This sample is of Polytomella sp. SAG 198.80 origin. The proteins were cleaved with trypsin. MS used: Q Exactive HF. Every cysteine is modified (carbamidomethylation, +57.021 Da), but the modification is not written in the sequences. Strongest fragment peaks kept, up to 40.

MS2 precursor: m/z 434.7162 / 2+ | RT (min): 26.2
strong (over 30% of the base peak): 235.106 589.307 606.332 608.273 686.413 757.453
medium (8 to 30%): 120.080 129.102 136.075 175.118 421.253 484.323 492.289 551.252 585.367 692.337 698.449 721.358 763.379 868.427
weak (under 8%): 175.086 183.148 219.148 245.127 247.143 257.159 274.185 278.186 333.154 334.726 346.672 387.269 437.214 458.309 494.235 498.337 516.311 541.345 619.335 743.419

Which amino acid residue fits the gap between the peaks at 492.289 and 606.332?
The distance between the peaks is 114.043, which fits the residue mass of asparagine (N), 114.043.

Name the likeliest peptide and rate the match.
{"DFNAFVR": 0.99}

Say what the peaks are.
175.118 [y1+]; 274.185 [y2+]; 421.253 [y3+]; 492.289 [y4+]; 606.332 [y5+]; 257.159 [y2-NH3+]; 589.307 [y5-NH3+]; 235.106 [a2+]; 868.427 [parent+]; 333.154 [int. FNA]; 120.080 [imm(F)]
Likely also present: GLITPIVR (2+), giving 387.269 [y3+]; 484.323 [y4+]; 585.367 [y5+]; 698.449 [y6+]